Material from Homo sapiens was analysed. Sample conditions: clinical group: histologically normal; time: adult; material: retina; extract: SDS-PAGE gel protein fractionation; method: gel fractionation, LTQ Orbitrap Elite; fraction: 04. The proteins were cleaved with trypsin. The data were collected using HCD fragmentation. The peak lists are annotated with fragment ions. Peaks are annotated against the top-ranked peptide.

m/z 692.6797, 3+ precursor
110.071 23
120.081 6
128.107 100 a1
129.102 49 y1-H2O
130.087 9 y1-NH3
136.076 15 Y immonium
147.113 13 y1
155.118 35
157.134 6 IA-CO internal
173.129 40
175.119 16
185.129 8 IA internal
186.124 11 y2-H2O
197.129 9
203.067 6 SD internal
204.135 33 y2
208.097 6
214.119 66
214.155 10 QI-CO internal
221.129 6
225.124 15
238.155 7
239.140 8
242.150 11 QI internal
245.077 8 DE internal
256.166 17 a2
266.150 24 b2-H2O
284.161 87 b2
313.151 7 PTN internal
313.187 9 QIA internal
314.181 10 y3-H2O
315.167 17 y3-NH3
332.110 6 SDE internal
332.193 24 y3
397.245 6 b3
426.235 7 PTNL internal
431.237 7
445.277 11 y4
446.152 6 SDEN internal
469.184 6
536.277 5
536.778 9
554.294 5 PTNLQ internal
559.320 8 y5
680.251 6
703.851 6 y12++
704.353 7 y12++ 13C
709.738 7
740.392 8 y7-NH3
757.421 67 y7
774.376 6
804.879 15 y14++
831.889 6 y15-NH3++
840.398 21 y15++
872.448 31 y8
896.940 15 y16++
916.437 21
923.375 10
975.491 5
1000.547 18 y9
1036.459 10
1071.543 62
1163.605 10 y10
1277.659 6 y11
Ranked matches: {"(ac)-LQIASDENYKDPTNLQGK": "99%"}
PTMs: acetylation on the N-terminus
Precursor mass error: +0.1 ppm
Intensity explained: 65%
Source protein: Spectrin alpha chain, non-erythrocytic 1 (SPTAN1, Q13813)
Organism: Homo sapiens
Measured neutral mass: 2075.017 Da